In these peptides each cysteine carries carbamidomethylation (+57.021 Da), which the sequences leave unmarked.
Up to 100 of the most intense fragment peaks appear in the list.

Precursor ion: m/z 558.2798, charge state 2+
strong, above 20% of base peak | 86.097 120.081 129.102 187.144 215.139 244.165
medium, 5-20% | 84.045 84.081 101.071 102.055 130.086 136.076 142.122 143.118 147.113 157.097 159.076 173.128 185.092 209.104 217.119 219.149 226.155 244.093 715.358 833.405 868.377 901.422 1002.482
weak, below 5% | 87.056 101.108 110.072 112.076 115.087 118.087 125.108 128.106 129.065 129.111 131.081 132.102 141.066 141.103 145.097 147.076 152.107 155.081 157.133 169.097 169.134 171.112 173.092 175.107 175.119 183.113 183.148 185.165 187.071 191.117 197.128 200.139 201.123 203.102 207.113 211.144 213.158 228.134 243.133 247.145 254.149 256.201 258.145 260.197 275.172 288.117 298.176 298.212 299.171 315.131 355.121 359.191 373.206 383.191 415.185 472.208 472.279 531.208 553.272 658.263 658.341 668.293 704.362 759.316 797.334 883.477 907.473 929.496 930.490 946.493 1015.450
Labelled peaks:
immonium L/I: 86.097
y2: 244.165
a2: 187.144
b2: 215.139
y1-H2O: 129.102
immonium K-NH3: 84.081
y1: 147.113
y2-H2O: 226.155
y1-NH3: 130.086
internal TG: 159.076
internal GEG: 244.093
y9: 901.422
internal GA-CO: 101.071
immonium E-H2O: 84.045
y7: 715.358
immonium E: 102.055
y10: 1002.482
internal GE: 187.071
b3-H2O: 254.149
y6: 658.341
b2-H2O: 197.128
y4: 472.279
b4-H2O: 383.191
y3: 359.191
internal ADLD: 415.185
internal GA: 129.065
internal TG-CO: 131.081
internal GEGA: 315.131
immonium K: 101.108
internal TG-H2O: 141.066
internal TGE: 288.117
Call: ITGEGADLDPK
Confidence: 0.99
Modified residues: none
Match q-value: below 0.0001
Source protein: Cadherin-1 (cdh1, Q90Z37)
Organism: Danio rerio
Measured neutral mass: 1114.545 Da
Order not shown by the fragments: G3-E4, A6-D7

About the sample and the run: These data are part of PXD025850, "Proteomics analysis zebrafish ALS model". Species: Danio rerio. Recorded for this sample: material: whole larvae; time: 6 days post fertilization. Proteins were proteolysed with trypsin. Spectrometer: Q Exactive.